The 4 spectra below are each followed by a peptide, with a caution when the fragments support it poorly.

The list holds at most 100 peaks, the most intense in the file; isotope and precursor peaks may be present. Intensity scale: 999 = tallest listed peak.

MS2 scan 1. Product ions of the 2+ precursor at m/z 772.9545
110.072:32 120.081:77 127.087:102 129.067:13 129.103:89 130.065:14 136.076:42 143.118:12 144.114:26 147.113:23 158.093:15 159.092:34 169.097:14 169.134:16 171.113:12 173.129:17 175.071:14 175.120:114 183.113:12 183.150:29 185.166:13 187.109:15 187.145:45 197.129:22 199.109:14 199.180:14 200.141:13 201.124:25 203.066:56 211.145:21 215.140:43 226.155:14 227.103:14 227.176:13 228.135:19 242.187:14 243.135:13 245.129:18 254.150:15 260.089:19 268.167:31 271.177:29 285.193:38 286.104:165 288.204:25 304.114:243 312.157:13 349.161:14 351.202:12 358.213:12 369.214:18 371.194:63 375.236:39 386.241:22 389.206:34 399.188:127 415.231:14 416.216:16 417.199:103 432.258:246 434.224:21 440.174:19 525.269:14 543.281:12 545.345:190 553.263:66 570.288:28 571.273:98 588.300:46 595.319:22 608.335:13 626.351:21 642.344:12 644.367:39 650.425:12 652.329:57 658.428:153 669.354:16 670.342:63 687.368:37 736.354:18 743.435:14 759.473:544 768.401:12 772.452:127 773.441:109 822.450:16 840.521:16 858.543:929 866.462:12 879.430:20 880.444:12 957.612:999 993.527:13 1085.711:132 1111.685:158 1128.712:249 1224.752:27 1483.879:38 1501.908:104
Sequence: SDTLK[Carbamyl]VVTLLGSLR, 0.90
Elemental formula: C67H121N19O22
Monoisotopic mass: 1543.8934 Da
Error: +0.7 ppm
Precursor neutral mass: 1543.894 Da
Labelled peaks: 175.12 (y1), 288.20 (y2), 375.24 (y3), 432.26 (y4), 545.35 (y5), 658.43 (y6), 759.47 (y7), 858.54 (y8), 957.61 (y9), 1128.71 (y10), 203.07 (b2), 304.11 (b3), 417.20 (b4), 588.30 (b5), 687.37 (b6), 158.09 (y1-NH3), 271.18 (y2-NH3), 358.21 (y3-NH3), 415.23 (y4-NH3), 1111.69 (y10-NH3), 286.10 (b3-H2O), 399.19 (b4-H2O), 570.29 (b5-H2O), 571.27 (b5-NH3), 669.35 (b6-H2O), 670.34 (b6-NH3), 175.07 (a2), 389.21 (a4), 143.12 (int LG-CO), 171.11 (int LG), 173.13 (int VT-CO), 183.11 (int VT-H2O), 187.15 (int TL-CO), 197.13 (int TL-H2O), 199.18 (int LL-CO), 201.12 (int VT), 215.14 (int TL), 227.18 (int LL), 285.19 (int LK[Carbamyl]), 386.24 (int TLK[Carbamyl])

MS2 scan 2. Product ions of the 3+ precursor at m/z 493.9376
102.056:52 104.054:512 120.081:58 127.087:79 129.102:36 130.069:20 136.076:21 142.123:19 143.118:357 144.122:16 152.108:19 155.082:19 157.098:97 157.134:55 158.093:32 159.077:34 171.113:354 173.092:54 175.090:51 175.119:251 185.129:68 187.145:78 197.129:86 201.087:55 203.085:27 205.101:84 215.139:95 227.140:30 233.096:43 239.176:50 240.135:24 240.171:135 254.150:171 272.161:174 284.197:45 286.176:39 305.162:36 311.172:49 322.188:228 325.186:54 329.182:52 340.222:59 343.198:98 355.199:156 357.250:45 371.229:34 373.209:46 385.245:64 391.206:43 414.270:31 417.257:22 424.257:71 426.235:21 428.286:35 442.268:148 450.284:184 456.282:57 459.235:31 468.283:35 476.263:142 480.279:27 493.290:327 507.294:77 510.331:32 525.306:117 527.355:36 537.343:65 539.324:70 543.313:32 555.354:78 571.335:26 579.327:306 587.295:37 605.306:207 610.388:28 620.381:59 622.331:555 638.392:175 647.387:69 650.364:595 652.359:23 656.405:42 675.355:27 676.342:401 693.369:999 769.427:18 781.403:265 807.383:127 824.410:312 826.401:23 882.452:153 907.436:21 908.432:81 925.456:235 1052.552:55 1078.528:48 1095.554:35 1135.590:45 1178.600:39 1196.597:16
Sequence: VALTGLTMAEK[Carbamyl]FR, 0.90
Elemental formula: C65H110N18O19S
Monoisotopic mass: 1478.7915 Da
Error: -0.4 ppm
Organism: Enterobacter cloacae
Precursor neutral mass: 1478.791 Da
Labelled peaks: 175.12 (y1), 322.19 (y2), 622.33 (y4), 693.37 (y5), 824.41 (y6), 925.46 (y7), 1095.55 (y9), 171.11 (b2), 284.20 (b3), 385.25 (b4), 442.27 (b5), 555.35 (b6), 656.41 (b7), 158.09 (y1-NH3), 305.16 (y2-NH3), 476.26 (y3-NH3), 605.31 (y4-NH3), 675.36 (y5-H2O), 676.34 (y5-NH3), 807.38 (y6-NH3), 908.43 (y7-NH3), 1078.53 (y9-NH3), 1178.60 (y10-H2O), 424.26 (b5-H2O), 537.34 (b6-H2O), 638.39 (b7-H2O), 769.43 (b8-H2O), 143.12 (a2), 357.25 (a4), 414.27 (a5), 527.36 (a6), 157.13 (int AL-CO), 159.08 (int TG), 173.09 (int AE-CO), 175.09 (int MA-CO), 185.13 (int AL), 187.15 (int LT-CO), 197.13 (int LT-H2O), 201.09 (int AE), 203.09 (int MA), 205.10 (int TM-CO), 215.14 (int LT), 233.10 (int TM), 254.15 (int LTG-H2O), 272.16 (int LTG), 286.18 (int ALT), 343.20 (int ALTG), 373.21 (int TGLT), 102.06 (Imm-E), 104.05 (Imm-M), 120.08 (Imm-F), 144.12 (a2 M+1)

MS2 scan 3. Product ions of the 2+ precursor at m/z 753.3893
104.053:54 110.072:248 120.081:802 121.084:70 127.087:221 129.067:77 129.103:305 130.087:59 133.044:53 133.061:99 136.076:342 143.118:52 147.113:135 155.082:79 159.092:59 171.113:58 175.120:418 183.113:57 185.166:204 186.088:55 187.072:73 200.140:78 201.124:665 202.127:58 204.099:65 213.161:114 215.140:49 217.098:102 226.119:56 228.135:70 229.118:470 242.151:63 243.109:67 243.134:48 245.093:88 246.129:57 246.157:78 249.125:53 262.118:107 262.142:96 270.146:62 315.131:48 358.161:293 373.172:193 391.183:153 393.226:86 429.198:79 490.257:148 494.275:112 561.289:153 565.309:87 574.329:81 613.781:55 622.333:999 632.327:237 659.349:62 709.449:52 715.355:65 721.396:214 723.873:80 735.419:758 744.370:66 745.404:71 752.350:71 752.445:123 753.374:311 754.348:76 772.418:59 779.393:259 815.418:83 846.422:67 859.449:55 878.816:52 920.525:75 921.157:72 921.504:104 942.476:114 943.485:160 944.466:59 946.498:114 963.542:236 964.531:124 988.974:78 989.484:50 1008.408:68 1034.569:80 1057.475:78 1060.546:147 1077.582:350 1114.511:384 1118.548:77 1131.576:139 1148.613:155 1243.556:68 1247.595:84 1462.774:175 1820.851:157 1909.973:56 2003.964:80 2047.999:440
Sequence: DLEANGK[Carbamyl]IGATFAR, 0.90
Elemental formula: C64H104N20O22
Monoisotopic mass: 1504.7634 Da
Error: +0.4 ppm
Organism: Enterobacter cloacae
Precursor neutral mass: 1504.764 Da
Labelled peaks: 175.12 (y1), 246.16 (y2), 393.23 (y3), 494.28 (y4), 565.31 (y5), 622.33 (y6), 735.42 (y7), 963.54 (y9), 1077.58 (y10), 1148.61 (y11), 229.12 (b2), 358.16 (b3), 429.20 (b4), 1060.55 (y10-NH3), 201.12 (a2), 129.07 (int GA), 143.12 (int IG-CO), 171.11 (int IG), 186.09 (int AN), 215.14 (int LE-CO), 242.15 (int IGA), 243.11 (int ANG), 243.13 (int LE), 249.13 (int TF), 315.13 (int EAN), 120.08 (Imm-F), 121.08 (Imm-F M+1), 202.13 (a2 M+1)

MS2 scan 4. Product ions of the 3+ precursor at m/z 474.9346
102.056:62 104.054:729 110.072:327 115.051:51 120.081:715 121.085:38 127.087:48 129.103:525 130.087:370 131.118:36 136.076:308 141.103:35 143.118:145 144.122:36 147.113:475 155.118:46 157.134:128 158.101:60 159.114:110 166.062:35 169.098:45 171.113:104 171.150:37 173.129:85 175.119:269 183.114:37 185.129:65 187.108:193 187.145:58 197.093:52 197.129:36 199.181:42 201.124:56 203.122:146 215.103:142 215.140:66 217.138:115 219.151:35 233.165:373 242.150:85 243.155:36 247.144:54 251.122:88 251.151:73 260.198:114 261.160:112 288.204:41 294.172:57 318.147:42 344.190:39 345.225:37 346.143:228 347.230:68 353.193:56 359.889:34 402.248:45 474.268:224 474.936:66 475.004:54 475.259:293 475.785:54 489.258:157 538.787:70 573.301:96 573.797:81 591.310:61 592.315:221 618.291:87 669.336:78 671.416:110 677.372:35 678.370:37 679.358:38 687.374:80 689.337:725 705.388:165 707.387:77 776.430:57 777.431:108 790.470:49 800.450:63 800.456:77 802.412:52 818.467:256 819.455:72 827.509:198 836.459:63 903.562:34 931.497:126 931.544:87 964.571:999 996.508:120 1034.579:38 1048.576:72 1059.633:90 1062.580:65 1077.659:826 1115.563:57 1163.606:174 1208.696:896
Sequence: S[Formyl]VMLHRPNLSLK, 0.50; else [Formyl]-SVMLHRPNLSLK, 0.35
Positional isomers that this scan does not fully resolve.
Precursor neutral mass: 1421.782 Da
Labelled peaks, assuming the first: 147.11 (y1), 260.20 (y2), 347.23 (y3), 671.42 (y6), 827.51 (y7), 964.57 (y8), 1077.66 (y9), 359.89 (y9 3+), 1208.70 (y10), 215.10 (b2), 346.14 (b3), 538.79 (b9 2+), 1163.61 (b10), 129.10 (y1-H2O), 130.09 (y1-NH3), 197.09 (b2-H2O), 573.30 (b10-H2O 2+), 187.11 (a2), 318.15 (a3), 474.94 (prec 3+), 173.13 (int LS-CO), 183.11 (int LS-H2O), 201.12 (int LS), 251.15 (int LH), 104.05 (Imm-M), 110.07 (Imm-H)

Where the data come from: The specimen is from Enterobacter cloacae. Peptides were produced with trypsin as the protease. The instrument used was Q Exactive Plus. Processing: isotope clusters collapsed and converted to charge 1; other peaks left as measured.